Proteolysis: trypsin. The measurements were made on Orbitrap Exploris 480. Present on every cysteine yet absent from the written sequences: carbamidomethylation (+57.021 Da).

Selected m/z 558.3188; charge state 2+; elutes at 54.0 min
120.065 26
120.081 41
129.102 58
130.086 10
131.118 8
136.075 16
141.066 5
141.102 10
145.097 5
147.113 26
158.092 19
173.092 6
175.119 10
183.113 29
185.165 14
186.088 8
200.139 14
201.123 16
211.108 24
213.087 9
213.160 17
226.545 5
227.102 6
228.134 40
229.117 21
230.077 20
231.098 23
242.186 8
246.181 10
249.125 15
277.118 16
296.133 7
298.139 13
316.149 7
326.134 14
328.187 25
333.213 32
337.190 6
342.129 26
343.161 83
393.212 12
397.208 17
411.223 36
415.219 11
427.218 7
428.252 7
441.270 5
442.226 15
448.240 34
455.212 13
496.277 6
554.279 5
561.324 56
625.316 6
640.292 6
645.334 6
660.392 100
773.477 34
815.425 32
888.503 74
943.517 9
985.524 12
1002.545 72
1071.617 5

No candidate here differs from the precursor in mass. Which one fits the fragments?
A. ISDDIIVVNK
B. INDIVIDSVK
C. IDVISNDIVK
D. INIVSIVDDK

The answer is INDIVIDSVK, option B.

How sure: confident, 99%
Peak assignments:
ion	m/z
y1+	147.113
y2+	246.181
y3+	333.213
y4+	448.240
y5+	561.324
y6+	660.392
y7+	773.477
y8+	888.503
y9+	1002.545
b2+	228.134
b3+	343.161
y1-H2O+	129.102
y1-NH3+	130.086
y9-NH3+	985.524
b2-NH3+	211.108
b3-NH3+	326.134
a2+	200.139
internal IV-CO	185.165
internal DI-CO	201.123
internal IV	213.160
internal DI	229.117
internal ND	230.077
internal IDS-H2O	298.139
internal IDS	316.149
internal DIV	328.187
internal VIDS	415.219
internal DIVI	441.270